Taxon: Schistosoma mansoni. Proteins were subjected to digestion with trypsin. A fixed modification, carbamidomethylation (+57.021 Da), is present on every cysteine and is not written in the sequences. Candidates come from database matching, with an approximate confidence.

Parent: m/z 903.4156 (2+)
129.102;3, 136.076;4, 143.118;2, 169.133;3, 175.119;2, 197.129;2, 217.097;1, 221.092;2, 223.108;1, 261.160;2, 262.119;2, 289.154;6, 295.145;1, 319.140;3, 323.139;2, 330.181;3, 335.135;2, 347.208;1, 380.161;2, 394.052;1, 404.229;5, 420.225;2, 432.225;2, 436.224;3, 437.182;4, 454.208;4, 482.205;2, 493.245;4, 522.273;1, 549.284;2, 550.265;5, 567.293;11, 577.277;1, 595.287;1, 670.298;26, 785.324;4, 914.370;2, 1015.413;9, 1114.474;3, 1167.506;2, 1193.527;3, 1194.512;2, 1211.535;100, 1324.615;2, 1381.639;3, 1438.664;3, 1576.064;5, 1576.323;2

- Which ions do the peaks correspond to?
  175.119 -> y(1), 670.298 -> y(6), 785.324 -> y(7), 914.370 -> y(8), 1015.413 -> y(9), 1114.474 -> y(10), 1211.535 -> y(11), 1324.615 -> y(12), 1381.639 -> y(13), 1438.664 -> y(14), 221.092 -> b(2), 482.205 -> b(5), 595.287 -> b(6), 1194.512 -> y(11)-NH3, 577.277 -> b(6)-H2O, 454.208 -> a(5), 567.293 -> a(6), 169.133 -> internal-PV-CO, 197.129 -> internal-PV, 262.119 -> internal-GFG, 319.140 -> internal-GFGG, 136.076 -> imm Y

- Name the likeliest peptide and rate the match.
  YGFGGIPVTEDGYMGSR
Confidence in the match: almost certain
Could also be: -

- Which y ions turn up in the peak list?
  y1, y6, y7, y8, y9, y10, y11, y12, y13 and y14.

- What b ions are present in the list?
  b2, b5 and b6.

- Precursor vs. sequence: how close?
  Calculated m/z: 903.4118; error: +4.2 ppm.